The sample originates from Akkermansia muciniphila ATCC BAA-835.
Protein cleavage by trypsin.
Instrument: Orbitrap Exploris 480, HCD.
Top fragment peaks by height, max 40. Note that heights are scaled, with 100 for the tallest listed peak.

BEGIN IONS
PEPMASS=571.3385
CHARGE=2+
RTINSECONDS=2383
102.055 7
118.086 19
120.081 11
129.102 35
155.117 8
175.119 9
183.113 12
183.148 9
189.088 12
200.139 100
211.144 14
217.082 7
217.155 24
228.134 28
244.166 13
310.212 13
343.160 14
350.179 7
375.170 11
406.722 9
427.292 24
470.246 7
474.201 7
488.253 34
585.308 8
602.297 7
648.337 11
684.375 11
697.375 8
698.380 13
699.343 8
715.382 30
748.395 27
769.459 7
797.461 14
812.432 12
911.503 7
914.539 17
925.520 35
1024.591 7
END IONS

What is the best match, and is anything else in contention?
NIDMKIPLVV
Estimated confidence: almost certain

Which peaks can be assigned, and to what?
m/z 118.086: y1
m/z 183.148: int(IP-CO)
m/z 200.139: a2
m/z 211.144: int(IP)
m/z 217.155: y2
m/z 228.134: b2
m/z 310.212: int(PLV)
m/z 343.160: b3
m/z 375.170: int(DMK)
m/z 406.722: b7^2
m/z 427.292: y4
m/z 474.201: b4
m/z 488.253: int(IDMK)
m/z 602.297: b5
m/z 697.375: b6-H2O
m/z 715.382: b6
m/z 812.432: b7
m/z 914.539: y8
m/z 925.520: b8
m/z 1024.591: b9

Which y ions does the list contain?
y1, y2, y4 and y8.